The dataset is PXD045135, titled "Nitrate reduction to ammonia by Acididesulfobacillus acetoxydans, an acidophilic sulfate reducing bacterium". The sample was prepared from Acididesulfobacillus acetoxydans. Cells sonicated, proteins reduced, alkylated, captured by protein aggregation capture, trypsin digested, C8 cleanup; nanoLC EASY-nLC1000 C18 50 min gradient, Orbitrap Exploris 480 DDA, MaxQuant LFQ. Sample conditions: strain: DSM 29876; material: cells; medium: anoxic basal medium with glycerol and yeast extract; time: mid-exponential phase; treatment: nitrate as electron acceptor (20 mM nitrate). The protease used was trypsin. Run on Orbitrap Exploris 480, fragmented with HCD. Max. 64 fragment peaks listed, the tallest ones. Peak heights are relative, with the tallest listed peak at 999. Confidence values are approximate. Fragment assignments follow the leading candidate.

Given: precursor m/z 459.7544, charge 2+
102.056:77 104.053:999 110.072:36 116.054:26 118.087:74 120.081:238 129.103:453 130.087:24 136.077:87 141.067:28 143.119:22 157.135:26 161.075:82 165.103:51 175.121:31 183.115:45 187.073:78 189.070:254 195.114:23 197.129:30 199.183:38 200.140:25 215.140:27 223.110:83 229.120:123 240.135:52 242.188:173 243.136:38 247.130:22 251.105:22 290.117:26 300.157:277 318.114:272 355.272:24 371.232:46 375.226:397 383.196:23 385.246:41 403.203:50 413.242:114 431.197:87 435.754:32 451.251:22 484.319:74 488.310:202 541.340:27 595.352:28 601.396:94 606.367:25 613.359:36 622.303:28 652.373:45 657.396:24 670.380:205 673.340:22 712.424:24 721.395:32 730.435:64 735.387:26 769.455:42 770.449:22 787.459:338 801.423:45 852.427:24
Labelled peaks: 118.087 is y1 +V, 247.130 is y2 +E, 375.226 is y3 +K, 488.310 is y4 +I, 601.396 is y5 +I, 730.435 is y6 +E, 787.459 is y7 +G, 189.070 is b2 +MG, 318.114 is b3 +E, 431.197 is b4 +I, 801.423 is b7 +IKE, 229.120 is y2-H2O, 712.424 is y6-H2O, 769.455 is y7-H2O, 161.075 is a2, 290.117 is a3, 403.203 is a4, 187.073 is int. GE, 215.140 is int. EI-CO, 242.188 is int. IK, 243.136 is int. EI, 300.157 is int. GEI, 355.272 is int. IIK, 371.232 is int. IKE, 413.242 is int. GEII, 484.319 is int. EIIK, 102.056 is imm E, 104.053 is imm M
Sequence: MGEIIKEV (prob. 99%)
Mods: none | Calculated monoisotopic mass: 917.4892 Da | Matched intensity: 67% | Bond coverage: 7 of 7 | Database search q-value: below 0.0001 | Species: Acididesulfobacillus acetoxydans | Order taken from the database: none